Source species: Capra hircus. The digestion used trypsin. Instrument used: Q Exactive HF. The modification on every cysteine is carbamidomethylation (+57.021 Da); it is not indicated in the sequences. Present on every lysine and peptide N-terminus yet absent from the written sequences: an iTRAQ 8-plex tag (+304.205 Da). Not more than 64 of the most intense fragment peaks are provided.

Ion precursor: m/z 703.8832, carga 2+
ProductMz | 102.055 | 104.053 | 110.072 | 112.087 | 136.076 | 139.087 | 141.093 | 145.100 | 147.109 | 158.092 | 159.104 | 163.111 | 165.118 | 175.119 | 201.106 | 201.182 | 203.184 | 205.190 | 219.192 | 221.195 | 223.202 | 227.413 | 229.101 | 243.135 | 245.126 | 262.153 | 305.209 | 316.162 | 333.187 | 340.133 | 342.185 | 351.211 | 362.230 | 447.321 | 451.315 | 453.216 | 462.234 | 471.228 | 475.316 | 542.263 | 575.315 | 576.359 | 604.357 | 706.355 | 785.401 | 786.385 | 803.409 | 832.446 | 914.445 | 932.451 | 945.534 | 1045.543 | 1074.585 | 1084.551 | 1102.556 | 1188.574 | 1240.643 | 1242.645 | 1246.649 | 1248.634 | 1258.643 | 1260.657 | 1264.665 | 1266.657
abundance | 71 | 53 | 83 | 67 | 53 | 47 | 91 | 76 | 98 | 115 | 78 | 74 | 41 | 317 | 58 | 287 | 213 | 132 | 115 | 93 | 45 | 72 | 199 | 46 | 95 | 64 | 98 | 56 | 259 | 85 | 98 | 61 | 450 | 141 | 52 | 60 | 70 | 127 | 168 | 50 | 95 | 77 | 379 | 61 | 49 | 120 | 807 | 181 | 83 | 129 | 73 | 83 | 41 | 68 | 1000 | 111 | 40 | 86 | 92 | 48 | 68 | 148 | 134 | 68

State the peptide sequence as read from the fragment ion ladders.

Given a precursor m/z of 703.8832 and a charge of 2+, the neutral mass equals 1405.752 Da.

y series read C-terminus first; origin at water plus a proton (19.018):
y1 175.119: +156.101 = R
y2 262.153: +87.034 = S
y3 333.187: +71.034 = A
y4 462.234: +129.047 = E
y5 575.315: +113.081 = L/I
y6 706.355: +131.040 = M
y7 803.409: +97.054 = P
y8 932.451: +129.042 = E
y9 1045.543: +113.092 = L/I
From the final y ion to the whole peptide (MH+): 361.22 = G with the terminal +304.21

b series, N-terminal end first, starting from the mass of a proton (1.007):
b1 362.230: +361.223 = G with the terminal +304.21
b2 475.316: +113.086 = L/I
b3 604.357: +129.041 = E
b5 832.446: +228.089 = possibly M + P, or N + N
b6 945.534: +113.088 = L/I
b7 1074.585: +129.051 = E
MH+ minus water minus the last b ion: 314.16 = a gap of unknown composition

Peptide: GLEPMLEASR | calculated mass: 1405.754 Da. The masses do not tell L from I, so that choice is not read from the ladders.

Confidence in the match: almost certain, 99%
Peak annotations: 102.055 (E immonium), 104.053 (M immonium), 112.087 (R-NH3 immonium), 158.092 (y1-NH3), 175.119 (y1), 201.106 (internal PM-CO), 229.101 (internal PM), 243.135 (internal LE), 245.126 (y2-NH3), 262.153 (y2), 316.162 (y3-NH3), 333.187 (y3), 342.185 (internal PML), 362.230 (b1), 447.321 (a2), 462.234 (y4), 471.228 (internal LEPM), 475.316 (b2), 542.263 (internal PMLEA), 575.315 (y5), 576.359 (a3), 604.357 (b3), 706.355 (y6), 785.401 (y7-H2O), 786.385 (y7-NH3), 803.409 (y7), 832.446 (b5), 914.445 (y8-H2O), 932.451 (y8), 945.534 (b6), 1045.543 (y9), 1074.585 (b7)